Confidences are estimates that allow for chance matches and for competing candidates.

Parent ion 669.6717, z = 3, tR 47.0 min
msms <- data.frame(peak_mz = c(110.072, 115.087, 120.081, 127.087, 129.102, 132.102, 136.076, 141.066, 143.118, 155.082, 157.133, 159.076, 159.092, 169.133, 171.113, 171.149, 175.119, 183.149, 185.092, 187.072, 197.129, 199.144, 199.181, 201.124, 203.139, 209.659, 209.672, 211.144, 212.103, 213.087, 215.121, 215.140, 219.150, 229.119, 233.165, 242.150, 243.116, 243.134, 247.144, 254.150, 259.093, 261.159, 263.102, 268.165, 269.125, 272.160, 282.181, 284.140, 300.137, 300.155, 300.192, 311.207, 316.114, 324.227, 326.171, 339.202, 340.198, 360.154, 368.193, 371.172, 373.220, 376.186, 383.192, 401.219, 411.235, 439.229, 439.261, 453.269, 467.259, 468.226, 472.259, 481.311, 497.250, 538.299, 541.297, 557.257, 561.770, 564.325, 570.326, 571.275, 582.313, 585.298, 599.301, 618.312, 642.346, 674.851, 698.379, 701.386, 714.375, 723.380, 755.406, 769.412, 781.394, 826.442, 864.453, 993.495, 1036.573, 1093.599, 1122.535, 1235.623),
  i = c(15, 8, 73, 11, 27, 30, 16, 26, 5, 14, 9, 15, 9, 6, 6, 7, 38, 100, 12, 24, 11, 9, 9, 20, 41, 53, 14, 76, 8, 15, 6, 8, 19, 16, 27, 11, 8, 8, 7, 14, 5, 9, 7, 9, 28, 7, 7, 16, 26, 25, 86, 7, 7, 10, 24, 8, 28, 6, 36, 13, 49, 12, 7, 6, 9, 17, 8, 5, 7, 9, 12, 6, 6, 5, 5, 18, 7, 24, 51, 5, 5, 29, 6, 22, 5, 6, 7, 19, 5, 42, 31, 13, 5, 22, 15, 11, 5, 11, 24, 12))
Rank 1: ADLFDPIIEEYHGGFKR
Confidence in the match: near certain, 99%
Next best: nothing close
Molecular formula: C93H135N23O27; Monoisotopic mass: 2005.9898 Da; Intensity explained: 27%; Bonds covered: 11 of 16; Measured neutral mass: 2005.993 Da; Termini: one end was not made by the enzyme
Interpreted peaks: 110.072 imm H, 120.081 imm F, 136.076 imm Y, 159.076 a2, 175.119 y1, 187.072 b2, 272.160 a3, 300.155 b3, 324.227 PII internal, 326.171 DPI internal, 360.154 FDP internal, 376.186 DLF internal, 453.269 PIIE internal, 497.250 y8^2+, 561.770 y9^2+, 564.325 y5, 582.313 PIIEE internal, 618.312 y10^2+, 674.851 y11^2+, 701.386 y6, 714.375 y12-18^2+, 723.380 y12^2+, 864.453 y7, 993.495 y8, 1122.535 y9, 1235.623 y10

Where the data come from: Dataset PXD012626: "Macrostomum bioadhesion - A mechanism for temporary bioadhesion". Sample organism: Macrostomum lignano. The sample: strain: DV1. Digestion protease: trypsin. The fragmentation method was HCD, and the measurements were made on Q Exactive.